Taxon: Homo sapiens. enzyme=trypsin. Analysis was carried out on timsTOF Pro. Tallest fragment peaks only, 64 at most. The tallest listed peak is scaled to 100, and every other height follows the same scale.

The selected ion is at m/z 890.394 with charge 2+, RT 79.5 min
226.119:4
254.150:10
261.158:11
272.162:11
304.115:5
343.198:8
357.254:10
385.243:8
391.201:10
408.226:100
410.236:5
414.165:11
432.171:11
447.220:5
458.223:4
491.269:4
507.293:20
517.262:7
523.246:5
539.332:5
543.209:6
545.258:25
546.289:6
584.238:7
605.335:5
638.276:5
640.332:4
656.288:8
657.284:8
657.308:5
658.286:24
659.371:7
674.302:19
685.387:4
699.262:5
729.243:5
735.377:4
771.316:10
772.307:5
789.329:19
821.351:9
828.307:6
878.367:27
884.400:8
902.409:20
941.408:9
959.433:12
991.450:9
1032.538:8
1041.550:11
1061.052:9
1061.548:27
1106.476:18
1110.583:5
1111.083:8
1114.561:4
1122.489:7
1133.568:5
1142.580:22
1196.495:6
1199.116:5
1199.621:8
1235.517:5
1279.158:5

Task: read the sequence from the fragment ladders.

For precursor m/z 890.394 and charge 2+: neutral mass 1778.773 Da.

Start at 19.018 (water plus a proton) and follow the y series from the C-terminus:
y2 261.158: +242.140 = a gap (could be E + L/I, or K + N, in either order)
y3 408.226: +147.068 = F
y4 507.293: +99.067 = V
y5 658.286: +150.993 = C(+47.98)
y6 821.351: +163.065 = Y
y7 878.367: +57.016 = G
y8 991.450: +113.083 = L/I
y9 1106.476: +115.026 = D
y10 1235.517: +129.041 = E
Last y ion to whole peptide (MH+): 544.26 = residues left unassigned

From a start of one proton (1.007), the b ions read from the N-terminal end:
b? 304.115: +303.108 = a gap (could be C(+71.04) + E, in either order)
b? 432.171: +128.056 = Q
b? 545.258: +113.087 = L/I
b? 674.302: +129.044 = E
b? 789.329: +115.027 = D
b? 902.409: +113.080 = L/I
b? 959.433: +57.024 = G
b? 1122.489: +163.056 = Y

These steps get as far as <303.108>QLEDLGYC(triox)VF<242.140>, leaving the gaps open. Each L may be isoleucine.

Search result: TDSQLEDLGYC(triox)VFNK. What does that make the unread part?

Gap 303.108 -> TDS (303.107)
Gap 242.140 -> NK (242.138)
Calculated mass 1778.767 Da; observed 1778.773 Da.

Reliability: 90%
Assignments:
| m/z | ion |
|---|---|
| 408.226 | y3 |
| 878.367 | y7 |
| 545.258 | b5 |
| 658.286 | y5 |
| 507.293 | y4 |
| 902.409 | b8 |
| 789.329 | b7 |
| 674.302 | b6 |
| 1106.476 | y9 |
| 959.433 | b9 |
| 261.158 | y2 |
| 414.165 | b4-H2O |
| 432.171 | b4 |
| 771.316 | b7-H2O |
| 391.201 | y3-NH3 |
| 821.351 | y6 |
| 991.450 | y8 |
| 941.408 | b9-H2O |
| 657.284 | b6-NH3 |
| 656.288 | b6-H2O |
| 884.400 | b8-H2O |
| 1122.489 | b10 |
| 517.262 | a5 |
| 304.115 | b3 |
| 1235.517 | y10 |
| 772.307 | b7-NH3 |
| 458.223 | int(SQLE) |